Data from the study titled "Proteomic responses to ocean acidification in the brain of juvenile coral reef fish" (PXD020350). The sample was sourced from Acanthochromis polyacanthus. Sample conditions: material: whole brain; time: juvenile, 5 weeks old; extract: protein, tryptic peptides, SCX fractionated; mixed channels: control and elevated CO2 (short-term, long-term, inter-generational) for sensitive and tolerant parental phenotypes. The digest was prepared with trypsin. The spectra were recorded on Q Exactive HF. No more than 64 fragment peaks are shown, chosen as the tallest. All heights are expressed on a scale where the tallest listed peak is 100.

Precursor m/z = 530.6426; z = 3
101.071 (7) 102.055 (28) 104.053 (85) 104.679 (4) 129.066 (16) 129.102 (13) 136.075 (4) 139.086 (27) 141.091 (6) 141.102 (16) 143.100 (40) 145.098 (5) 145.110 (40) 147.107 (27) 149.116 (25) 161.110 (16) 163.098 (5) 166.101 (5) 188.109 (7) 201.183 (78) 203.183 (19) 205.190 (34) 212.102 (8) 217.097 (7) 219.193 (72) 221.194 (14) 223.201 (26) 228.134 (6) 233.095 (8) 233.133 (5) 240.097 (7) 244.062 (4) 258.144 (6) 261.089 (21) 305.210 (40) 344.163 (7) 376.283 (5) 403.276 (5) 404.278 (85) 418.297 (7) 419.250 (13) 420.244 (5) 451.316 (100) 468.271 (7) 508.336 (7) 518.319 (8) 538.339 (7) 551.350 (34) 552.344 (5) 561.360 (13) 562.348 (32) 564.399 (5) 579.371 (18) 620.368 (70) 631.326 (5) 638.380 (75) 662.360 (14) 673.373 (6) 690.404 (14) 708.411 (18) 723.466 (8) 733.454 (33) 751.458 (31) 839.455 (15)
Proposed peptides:
1. [+304.2054]-VFSIMEQK[+304.2054] - secure, 99%
Modified residues: an iTRAQ 8-plex tag on the N-terminus and an iTRAQ 8-plex tag on K8
Molecular formula: C58[13C]14H120N16[15N]2O19S
Theoretical neutral mass: 1588.9108 Da
Precursor error: -3.0 ppm
Intensity explained: 53%
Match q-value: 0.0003
Order taken from the database: none
Ion assignments:
- Imm-Q, 101.07
- Imm-E, 102.06
- Imm-M, 104.05
- internal ME-CO, 233.10
- internal ME, 261.09
- intact tag, 305.21
- a1, 376.28
- b1, 404.28
- y1, 451.32
- b2, 551.35
- y2-H2O, 561.36
- y2-NH3, 562.35
- y2, 579.37
- b3-H2O, 620.37
- b3, 638.38
- y3-H2O, 690.40
- y3, 708.41
- a4, 723.47
- b4-H2O, 733.45
- b4, 751.46
- y4, 839.46